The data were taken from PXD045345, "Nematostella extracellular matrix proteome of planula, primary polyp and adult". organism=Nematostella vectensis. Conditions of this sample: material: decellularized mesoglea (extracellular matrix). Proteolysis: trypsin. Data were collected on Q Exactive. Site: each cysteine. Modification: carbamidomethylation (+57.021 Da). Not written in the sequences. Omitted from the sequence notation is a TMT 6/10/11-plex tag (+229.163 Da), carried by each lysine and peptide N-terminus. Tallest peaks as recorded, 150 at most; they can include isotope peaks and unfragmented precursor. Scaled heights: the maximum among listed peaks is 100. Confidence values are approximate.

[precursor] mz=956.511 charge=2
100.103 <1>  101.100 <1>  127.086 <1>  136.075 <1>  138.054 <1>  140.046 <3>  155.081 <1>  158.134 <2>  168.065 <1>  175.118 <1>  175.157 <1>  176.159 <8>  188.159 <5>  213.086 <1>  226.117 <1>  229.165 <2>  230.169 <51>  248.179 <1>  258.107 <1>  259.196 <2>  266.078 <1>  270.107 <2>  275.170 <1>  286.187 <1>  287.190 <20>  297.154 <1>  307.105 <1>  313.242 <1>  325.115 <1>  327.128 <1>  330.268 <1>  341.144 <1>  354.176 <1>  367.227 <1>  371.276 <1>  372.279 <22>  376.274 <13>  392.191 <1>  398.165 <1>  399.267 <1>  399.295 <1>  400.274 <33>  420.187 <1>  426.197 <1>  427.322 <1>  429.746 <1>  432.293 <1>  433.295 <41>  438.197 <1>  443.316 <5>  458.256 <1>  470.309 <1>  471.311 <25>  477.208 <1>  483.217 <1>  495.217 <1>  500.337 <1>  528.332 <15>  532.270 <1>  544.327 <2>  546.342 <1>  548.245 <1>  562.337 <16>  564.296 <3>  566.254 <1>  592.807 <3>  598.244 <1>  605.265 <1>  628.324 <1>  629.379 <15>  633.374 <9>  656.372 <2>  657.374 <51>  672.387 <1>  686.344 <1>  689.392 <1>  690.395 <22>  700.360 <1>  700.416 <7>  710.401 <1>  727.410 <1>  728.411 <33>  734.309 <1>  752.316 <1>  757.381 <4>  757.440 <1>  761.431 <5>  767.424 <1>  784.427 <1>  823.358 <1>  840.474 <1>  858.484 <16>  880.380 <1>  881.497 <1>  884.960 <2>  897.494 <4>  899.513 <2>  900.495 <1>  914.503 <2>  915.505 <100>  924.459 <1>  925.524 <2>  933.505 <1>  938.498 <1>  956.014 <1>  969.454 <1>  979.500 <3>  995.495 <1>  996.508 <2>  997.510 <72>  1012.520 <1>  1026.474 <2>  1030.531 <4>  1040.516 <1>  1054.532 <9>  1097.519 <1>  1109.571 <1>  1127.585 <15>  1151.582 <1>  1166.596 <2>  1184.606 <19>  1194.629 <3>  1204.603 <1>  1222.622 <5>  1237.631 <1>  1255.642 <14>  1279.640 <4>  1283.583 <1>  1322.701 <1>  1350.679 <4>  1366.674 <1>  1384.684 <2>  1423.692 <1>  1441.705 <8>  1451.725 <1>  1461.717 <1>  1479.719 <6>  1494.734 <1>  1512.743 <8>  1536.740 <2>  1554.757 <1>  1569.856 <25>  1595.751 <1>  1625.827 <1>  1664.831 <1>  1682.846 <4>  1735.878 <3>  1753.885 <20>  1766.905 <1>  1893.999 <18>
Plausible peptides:
  GIAGEAGPDGPAGAQ[+0.9840]GK 99%
Formula: C76[13C]8H136N20[15N]2O28 | Calculated mass: 1911.0104 Da | Share of listed intensity explained: 81% | Bond coverage: 16 of 16 | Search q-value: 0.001 | Species: Nematostella vectensis | Stretches of unproven order: none
Annotation:
| m/z | ion |
|---|---|
| 915.505 | y8 |
| 997.510 | b9 |
| 230.169 | intact tag |
| 657.374 | b5 |
| 433.295 | y2 |
| 400.274 | b2 |
| 728.411 | b6 |
| 471.311 | b3 |
| 690.395 | y5 |
| 372.279 | a2 |
| 287.190 | b1 |
| 1184.606 | y11 |
| 562.337 | y3 |
| 858.484 | y7 |
| 629.379 | a5 |
| 528.332 | b4 |
| 1127.585 | y10 |
| 1255.642 | y12 |
| 376.274 | y1 |
| 1054.532 | b10 |
| 633.374 | y4 |
| 1441.705 | y14 |
| 1512.743 | y15 |
| 700.416 | a6 |
| 1479.719 | b15 |
| 1222.622 | b12 |
| 761.431 | y6 |
| 443.316 | a3 |
| 1279.640 | b13 |
| 1350.679 | b14 |
| 1030.531 | y9 |
| 592.807 | y11^2 |
| 564.296 | y10^2 |
| 979.500 | b9-H2O |
| 1194.629 | a12 |
| 1384.684 | y13 |
| 259.196 | a1 |
| 544.327 | y3-H2O |
| 270.107 | int GPD |
| 1536.740 | b16 |
| 1166.596 | y11-H2O |
| 1366.674 | y13-H2O |
| 1423.692 | y14-H2O |
| 1151.582 | b11 |
| 213.086 | int PD |
| 458.256 | y8^2 |
| 1625.827 | y16 |
| 341.144 | int AGPD |
| 1237.631 | y12-H2O |
| 258.107 | int AGE |
| 767.424 | b7-H2O |
| 226.117 | int AGP |
| 495.217 | int PDGPAG |
| 1109.571 | y10-H2O |
| 1204.603 | b12-H2O |
| 483.217 | int PAGAQ[+0.9840]G |
| 438.197 | int PDGPA |
| 1012.520 | y9-H2O |
| 426.197 | int PAGAQ[+0.9840] |
| 1451.725 | a15 |
| 500.337 | a4 |
| 628.324 | y12^2 |
| 155.081 | int GP |
| 1461.717 | b15-H2O |
| 127.086 | int GP-CO |
| 710.401 | b6-H2O |
| 327.128 | int GPDG |
| 1494.734 | y15-H2O |
| 297.154 | int PAGA |